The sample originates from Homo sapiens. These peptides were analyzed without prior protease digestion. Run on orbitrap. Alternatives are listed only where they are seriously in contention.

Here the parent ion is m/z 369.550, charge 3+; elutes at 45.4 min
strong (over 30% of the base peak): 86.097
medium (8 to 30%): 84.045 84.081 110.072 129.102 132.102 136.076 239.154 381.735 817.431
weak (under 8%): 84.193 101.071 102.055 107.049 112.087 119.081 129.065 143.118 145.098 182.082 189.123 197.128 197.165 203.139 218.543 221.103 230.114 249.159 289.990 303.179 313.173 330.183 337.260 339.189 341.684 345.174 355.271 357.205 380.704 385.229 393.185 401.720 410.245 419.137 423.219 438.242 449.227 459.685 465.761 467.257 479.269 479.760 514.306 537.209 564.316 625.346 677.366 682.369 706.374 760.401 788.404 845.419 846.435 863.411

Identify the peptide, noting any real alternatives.
TQRKYIQGL
Est. probability: 0.95

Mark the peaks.
imm(L/I) = 86.10, y1 = 132.10, imm(Y) = 136.08, imm(K-NH3) = 84.08, imm(Q-NH3) = 84.05, y2 = 189.12, b5-H2O^2 = 330.18, b4 = 514.31, b8-NH3^2 = 479.76, imm(Q) = 101.07, b5 = 677.37, b8-H2O^2 = 479.27, b2 = 230.11, imm(R-NH3) = 112.09, b5^2 = 339.19

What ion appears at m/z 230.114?
The peak at m/z 230.114 is b2: the first 2 residues (TQ), charge 1+.